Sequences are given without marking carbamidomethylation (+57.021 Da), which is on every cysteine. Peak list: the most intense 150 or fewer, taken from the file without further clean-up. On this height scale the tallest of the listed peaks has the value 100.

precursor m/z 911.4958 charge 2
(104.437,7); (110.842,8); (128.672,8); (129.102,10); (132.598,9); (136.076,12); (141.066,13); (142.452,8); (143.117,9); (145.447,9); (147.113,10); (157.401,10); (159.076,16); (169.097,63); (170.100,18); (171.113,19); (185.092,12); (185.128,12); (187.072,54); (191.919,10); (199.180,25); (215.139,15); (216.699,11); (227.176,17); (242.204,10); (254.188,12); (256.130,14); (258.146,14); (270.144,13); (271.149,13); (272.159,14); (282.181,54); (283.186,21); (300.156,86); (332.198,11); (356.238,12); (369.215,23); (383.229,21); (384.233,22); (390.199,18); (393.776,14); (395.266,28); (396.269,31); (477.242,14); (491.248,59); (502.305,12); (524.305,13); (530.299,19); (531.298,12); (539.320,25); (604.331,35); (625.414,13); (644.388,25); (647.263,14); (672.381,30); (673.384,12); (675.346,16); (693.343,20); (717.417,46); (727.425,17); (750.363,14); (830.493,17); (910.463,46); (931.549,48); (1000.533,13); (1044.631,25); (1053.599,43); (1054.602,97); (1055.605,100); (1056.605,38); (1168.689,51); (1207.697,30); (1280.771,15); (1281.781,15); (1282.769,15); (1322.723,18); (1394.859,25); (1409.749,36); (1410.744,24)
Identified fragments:
y1+ +K: 147.113
y3+ +NE: 390.199
y4+ +T: 491.248
y5+ +I: 604.331
y6+ +L: 717.417
y7+ +L: 830.493
y8+ +T: 931.549
y9+ +L: 1044.631
y10+ +Y: 1207.697
y11+ +D: 1322.723
y12+ +S: 1409.749
b2+ +GE: 187.072
b3+ +L: 300.156
y1-H2O+: 129.102
y2-H2O+: 258.146
a2+: 159.076
a3+: 272.159
Imm-Y: 136.076
y12+ isotope: 1410.744
Candidate peptides:
  GELLSDYLTLLITNEK (confidence 99%)
Modifications: none
Elemental formula: C82H136N18O28
Monoisotopic mass: 1820.9771 Da
Mass error: -0.1 ppm
Bond coverage: 13 of 15
Observed mass: 1820.977 Da
Stretches of unproven order: G1-E2, N14-E15

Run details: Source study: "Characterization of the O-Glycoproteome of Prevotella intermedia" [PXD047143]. The sample analysed here came from Prevotella intermedia ATCC 25611 = DSM 20706. Conditions of this sample: strain: ATCC 25611. The protease here was trypsin. Tandem mass spectra were obtained on Orbitrap Fusion Lumos.